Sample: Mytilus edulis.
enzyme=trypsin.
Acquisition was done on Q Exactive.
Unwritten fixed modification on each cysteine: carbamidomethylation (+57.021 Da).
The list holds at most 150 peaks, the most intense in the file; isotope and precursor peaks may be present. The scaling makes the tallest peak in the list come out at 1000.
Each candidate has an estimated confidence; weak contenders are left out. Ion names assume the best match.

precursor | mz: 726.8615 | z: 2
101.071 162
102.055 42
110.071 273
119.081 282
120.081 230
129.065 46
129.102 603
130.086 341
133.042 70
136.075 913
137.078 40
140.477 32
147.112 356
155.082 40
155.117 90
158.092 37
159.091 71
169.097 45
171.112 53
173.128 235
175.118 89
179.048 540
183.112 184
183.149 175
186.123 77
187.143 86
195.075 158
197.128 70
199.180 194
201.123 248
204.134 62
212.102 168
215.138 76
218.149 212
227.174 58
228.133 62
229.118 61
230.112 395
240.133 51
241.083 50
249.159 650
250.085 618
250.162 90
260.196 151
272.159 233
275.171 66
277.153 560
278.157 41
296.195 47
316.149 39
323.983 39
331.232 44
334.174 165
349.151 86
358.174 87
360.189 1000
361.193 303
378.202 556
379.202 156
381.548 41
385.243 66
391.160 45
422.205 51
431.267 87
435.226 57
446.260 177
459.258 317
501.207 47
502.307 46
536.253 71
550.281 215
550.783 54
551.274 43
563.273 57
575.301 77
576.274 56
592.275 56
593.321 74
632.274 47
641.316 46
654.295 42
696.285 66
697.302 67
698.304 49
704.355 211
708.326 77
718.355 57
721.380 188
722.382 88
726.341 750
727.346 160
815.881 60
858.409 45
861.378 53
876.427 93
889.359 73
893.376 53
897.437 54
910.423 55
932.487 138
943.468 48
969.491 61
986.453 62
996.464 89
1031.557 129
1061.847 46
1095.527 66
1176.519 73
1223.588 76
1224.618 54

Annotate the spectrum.
y1-H2O = 129.102 | b2 = 230.112 | y1 = 147.112 | y1-NH3 = 130.086 | y2-NH3 = 201.123 | imm(F) = 120.081 | y2 = 218.149 | y7-NH3 = 704.355 | y7 = 721.380 | y4 = 446.260 | b2-H2O = 212.102 | imm(Q) = 101.071 | y9 = 996.464 | y7 isotope = 722.382 | b3 = 358.174 | y11 = 1223.588 | y5 = 593.321 | y10 = 1095.527 | precursor-NH3²⁺ = 718.355 | y3 = 331.232

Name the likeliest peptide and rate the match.
TQQVM[Oxidation]QGAFDIAK, probability 0.99

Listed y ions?
y1, y2, y3, y4, y5, y7, y9, y10 and y11.

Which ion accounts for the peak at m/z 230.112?
m/z 230.112, ion b2, the first 2 residues (TQ), charge 1+.

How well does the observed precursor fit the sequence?
The calculated m/z equals 726.8612; accordingly, the error equals +0.4 ppm.

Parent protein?
GIT2 (MEDL_49878, A0A8S3TUU6), residues 579 to 591.